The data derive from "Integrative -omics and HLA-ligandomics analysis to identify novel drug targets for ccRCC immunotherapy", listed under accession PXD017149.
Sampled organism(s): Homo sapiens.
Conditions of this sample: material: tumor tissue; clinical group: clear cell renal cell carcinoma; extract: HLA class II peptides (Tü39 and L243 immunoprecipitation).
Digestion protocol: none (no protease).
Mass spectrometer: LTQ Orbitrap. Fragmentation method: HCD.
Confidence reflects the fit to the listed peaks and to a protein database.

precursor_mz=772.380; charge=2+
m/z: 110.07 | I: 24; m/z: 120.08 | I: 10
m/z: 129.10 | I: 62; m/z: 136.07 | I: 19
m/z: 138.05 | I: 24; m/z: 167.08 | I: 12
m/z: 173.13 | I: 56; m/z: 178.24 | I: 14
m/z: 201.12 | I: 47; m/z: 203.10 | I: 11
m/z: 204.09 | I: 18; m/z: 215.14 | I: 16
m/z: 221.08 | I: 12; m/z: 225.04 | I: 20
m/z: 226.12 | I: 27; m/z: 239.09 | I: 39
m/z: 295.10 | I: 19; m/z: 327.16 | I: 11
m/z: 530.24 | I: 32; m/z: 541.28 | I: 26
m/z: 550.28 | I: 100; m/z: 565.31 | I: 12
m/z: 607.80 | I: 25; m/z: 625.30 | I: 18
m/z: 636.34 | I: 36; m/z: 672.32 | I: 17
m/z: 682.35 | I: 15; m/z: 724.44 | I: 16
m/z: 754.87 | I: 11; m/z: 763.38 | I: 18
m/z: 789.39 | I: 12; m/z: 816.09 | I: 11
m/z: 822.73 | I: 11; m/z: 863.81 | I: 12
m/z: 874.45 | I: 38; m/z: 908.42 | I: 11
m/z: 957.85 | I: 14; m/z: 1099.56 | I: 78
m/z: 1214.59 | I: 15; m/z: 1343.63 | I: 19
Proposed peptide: SLEDPQTHANRIY
Match probability: 99%
Lower-ranked matches: nothing close
Formula: C66H102N20O23
Monoisotopic mass: 1542.7427 Da
Intensity explained: 59%
Backbone bonds with an ion: 7 of 12
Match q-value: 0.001
Taxon: Homo sapiens
Measured neutral mass: 1542.745 Da
Residues the ladder does not order: S1-L2, P5-Q6, T7-H8, N10-R11, I12-Y13
Interpreted peaks:
110.07: imm H
136.07: imm Y
173.13: a2
201.12: b2
226.12: int PQ
327.16: int PQT
541.28: y9-H2O++
550.28: y9++
565.31: y4
607.80: y10++
625.30: b11++
636.34: y5
672.32: y11++
874.45: y7
908.42: b8
1099.56: y9
1214.59: y10
1343.63: y11